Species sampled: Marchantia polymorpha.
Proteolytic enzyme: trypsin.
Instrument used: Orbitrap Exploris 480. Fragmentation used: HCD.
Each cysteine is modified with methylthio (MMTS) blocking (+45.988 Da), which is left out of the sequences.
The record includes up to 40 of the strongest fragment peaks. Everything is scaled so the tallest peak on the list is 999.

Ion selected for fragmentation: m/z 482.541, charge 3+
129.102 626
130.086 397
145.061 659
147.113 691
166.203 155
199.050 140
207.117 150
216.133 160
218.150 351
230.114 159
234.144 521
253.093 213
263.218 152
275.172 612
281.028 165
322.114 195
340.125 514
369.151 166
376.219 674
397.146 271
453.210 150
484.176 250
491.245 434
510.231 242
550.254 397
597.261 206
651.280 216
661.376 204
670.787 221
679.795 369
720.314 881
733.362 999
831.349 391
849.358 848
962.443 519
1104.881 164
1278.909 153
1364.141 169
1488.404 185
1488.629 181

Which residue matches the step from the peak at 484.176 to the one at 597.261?
The interval measures 113.085 and matches leucine or isoleucine (L/I), residue mass 113.084.

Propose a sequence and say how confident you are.
SGSDHLEGGDDTGAK (near certain)

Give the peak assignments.
y1 (147.11), y2 (218.15), y3 (275.17), y4 (376.22), y5 (491.25), y8 (720.31), y9 (849.36), y10 (962.44), y11++ (550.25), y13++ (651.28), y14++ (679.80), b2 (145.06), b5 (484.18), b6 (597.26), y1-H2O (129.10), y1-NH3 (130.09), y9-H2O (831.35), y14-H2O++ (670.79), TGA internal (230.11), DH internal (253.09), SDH-H2O internal (322.11), SDH internal (340.13), GSDH internal (397.15), SDHL internal (453.21)